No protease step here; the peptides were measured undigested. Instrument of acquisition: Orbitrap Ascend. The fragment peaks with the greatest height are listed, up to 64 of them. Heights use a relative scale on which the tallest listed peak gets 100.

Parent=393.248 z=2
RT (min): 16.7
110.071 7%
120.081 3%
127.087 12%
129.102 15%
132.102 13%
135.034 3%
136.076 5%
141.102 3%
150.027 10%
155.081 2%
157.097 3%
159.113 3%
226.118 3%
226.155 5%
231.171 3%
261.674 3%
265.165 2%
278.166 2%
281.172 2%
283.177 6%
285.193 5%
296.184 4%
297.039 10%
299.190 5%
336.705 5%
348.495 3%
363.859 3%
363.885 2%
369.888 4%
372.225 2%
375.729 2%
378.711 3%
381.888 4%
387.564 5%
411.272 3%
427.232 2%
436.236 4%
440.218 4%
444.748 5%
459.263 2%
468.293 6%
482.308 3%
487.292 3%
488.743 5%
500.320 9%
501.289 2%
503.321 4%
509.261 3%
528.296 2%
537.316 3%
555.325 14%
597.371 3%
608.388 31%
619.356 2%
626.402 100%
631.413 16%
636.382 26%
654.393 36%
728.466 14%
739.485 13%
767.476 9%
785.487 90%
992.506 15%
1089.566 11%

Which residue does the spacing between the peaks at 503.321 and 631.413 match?
Taking the difference yields 128.092, in agreement with lysine (K), residue mass 128.095.

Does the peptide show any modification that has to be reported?
No modifications to list.

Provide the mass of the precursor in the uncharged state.
784.481 Da, found by subtracting 1.00728 from the m/z and multiplying the difference by 2.

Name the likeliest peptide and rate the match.
1. GPKKGSVL | 0.99

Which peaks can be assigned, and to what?
132.10: y1; 231.17: y2; 503.32: y5; 631.41: y6; 728.47: y7; 155.08: b2; 283.18: b3; 411.27: b4; 468.29: b5; 555.33: b6; 278.17: b6++; 654.39: b7; 265.17: b3-H2O; 537.32: b6-H2O; 636.38: b7-H2O; 127.09: a2; 626.40: a7; 785.49: p; 372.23: KGSV internal; 597.37: PKKGSV internal

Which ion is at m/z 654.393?
The peak at m/z 654.393 is assigned to b7, which represents the first 7 residues (GPKKGSV), charge 1+.